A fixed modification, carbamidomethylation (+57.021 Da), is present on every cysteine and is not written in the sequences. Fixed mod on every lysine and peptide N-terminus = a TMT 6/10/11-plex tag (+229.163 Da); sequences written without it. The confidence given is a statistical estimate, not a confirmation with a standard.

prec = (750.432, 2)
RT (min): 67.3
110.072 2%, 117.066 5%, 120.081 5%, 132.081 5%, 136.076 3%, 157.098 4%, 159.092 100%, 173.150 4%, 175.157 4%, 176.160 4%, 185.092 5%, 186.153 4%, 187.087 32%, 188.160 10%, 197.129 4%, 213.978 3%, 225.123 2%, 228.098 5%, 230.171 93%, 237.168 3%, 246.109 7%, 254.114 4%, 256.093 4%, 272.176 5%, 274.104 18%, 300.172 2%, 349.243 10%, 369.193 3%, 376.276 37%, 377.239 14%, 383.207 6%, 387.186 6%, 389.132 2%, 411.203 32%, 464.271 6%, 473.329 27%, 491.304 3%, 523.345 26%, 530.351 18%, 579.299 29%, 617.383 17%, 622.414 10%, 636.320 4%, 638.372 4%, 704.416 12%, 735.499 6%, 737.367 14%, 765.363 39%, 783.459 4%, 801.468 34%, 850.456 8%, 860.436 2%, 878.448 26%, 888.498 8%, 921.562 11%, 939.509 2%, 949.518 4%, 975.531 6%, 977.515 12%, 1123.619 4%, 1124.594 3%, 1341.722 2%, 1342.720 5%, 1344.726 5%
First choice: FSDGELVFK
Match confidence: 0.99
PTMs: only the fixed ones | Molecular formula: C65[13C]8H112N12[15N]2O19 | Theoretical neutral mass: 1498.8437 Da | Matched intensity: 46% | Backbone bonds with an ion: 8 of 8 | Organism: Mus musculus | Termini: one end was not made by the enzyme | Order not fixed by the main ion series: none
Identified fragments:
- imm(F), 120.081
- whole tag, 230.171
- a1, 349.243
- y1, 376.276
- b1, 377.239
- SDGE internal, 389.132
- b2, 464.271
- y2, 523.345
- b3, 579.299
- y3, 622.414
- b4, 636.320
- y4, 735.499
- a5, 737.367
- b5, 765.363
- a6, 850.456
- b6-H2O, 860.436
- b6, 878.448
- y6, 921.562
- a7, 949.518
- b7, 977.515
- y8, 1123.619
- b8, 1124.594

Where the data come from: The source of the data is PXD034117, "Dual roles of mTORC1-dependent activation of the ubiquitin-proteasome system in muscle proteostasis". This one is from Mus musculus. Conditions of this sample: material: skeletal muscle. Protease used: trypsin. Acquired on Q Exactive HF.